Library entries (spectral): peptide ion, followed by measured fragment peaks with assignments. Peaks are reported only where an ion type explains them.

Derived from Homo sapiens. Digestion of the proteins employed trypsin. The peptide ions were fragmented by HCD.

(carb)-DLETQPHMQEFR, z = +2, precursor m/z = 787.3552
175.119 | 128 y1
203.103 | 66 internal ET-CO
213.087 | 103 internal ET-H2O
215.139 | 119 internal LE-CO
230.114 | 60 internal TQ
231.098 | 221 internal ET
235.119 | 181 internal PH
243.134 | 187 internal LE
244.129 | 66 a2
272.124 | 318 b2
322.188 | 153 y2
326.171 | 87 internal LET-H2O
344.182 | 135 internal LET
401.167 | 154 b3
424.198 | 135 y6++
451.230 | 68 y3
472.724 | 121 y7++
484.204 | 78 b4-H2O
502.214 | 61 b4
579.290 | 154 y4
623.262 | 59 internal PHMQE
710.330 | 274 y5
847.390 | 145 y6
927.411 | 71 y7-NH3
944.442 | 999 y7
1055.475 | 77 y8-NH3
1072.500 | 124 y8
1173.551 | 214 y9
1302.594 | 87 y10
Probability: 0.99

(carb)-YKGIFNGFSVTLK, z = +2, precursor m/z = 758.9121
120.081 | 257 imm. F
129.102 | 244 y1-H2O
130.086 | 70 y1-NH3
136.076 | 999 imm. Y
143.118 | 98 internal GI-CO
147.113 | 195 y1
171.113 | 38 internal GI
183.113 | 23 internal VT-H2O
201.124 | 24 internal VT
260.197 | 108 y2
262.121 | 27 internal FN
270.146 | 50 internal SVT-H2O
288.155 | 33 internal SVT
318.145 | 253 b2-NH3
319.139 | 63 internal FNG
335.172 | 150 b2
361.245 | 184 y3
375.166 | 242 b3-NH3
392.193 | 159 b3
460.314 | 57 y4
547.345 | 140 y5
694.413 | 22 y6
751.436 | 163 y7
865.478 | 84 y8
1012.546 | 103 y9
1182.651 | 124 y11
Probability: 0.98